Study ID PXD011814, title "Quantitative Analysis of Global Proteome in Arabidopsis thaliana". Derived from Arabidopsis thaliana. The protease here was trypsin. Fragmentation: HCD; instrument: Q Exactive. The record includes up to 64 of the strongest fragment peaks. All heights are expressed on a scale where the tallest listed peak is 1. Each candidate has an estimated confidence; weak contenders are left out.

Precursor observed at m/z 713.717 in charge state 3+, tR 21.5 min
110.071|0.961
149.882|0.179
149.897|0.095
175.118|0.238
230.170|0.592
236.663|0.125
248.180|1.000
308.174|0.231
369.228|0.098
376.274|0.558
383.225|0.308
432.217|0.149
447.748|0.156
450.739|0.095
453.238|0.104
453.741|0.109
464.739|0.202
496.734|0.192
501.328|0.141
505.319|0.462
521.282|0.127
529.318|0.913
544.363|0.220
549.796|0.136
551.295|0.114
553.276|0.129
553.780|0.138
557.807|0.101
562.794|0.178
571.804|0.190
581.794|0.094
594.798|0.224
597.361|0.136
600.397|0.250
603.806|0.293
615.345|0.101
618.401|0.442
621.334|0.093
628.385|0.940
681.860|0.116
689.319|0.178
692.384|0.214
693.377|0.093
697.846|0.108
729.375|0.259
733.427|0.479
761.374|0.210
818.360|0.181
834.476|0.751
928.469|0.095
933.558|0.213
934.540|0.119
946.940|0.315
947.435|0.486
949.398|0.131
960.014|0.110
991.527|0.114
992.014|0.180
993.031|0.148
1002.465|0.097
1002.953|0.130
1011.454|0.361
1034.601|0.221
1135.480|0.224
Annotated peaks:
376.27,y1
505.32,y2
618.40,y3
733.43,y4
834.48,y5
933.56,y6
1034.60,y7
615.35,b3
308.17,b3²⁺
432.22,b5²⁺
496.73,b6²⁺
553.28,b7²⁺
603.81,b8²⁺
761.37,b11²⁺
600.40,y3-H2O
928.47,b6-CH4SO
594.80,b8-H2O²⁺
692.38,prec-CH4SO³⁺
230.17,tag ion
553.78,b7²⁺ iso1
Putative peptide: (+229.16)-RNDTM(+15.99)ELTVTDIEK(+229.16)
Estimated probability: 0.99
Mods: a TMT 6/10/11-plex tag on the N-terminus, oxidation on M5 and a TMT 6/10/11-plex tag on K14 | Chemical formula: C84[13C]8H157N21[15N]2O32S | Theoretical neutral mass: 2138.1295 Da | Explained intensity: 36% | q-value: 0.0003 | Protein's organism: Arabidopsis thaliana | Observed mass: 2138.129 Da | Residues whose order the peaks leave open: R1-D3, T4-M5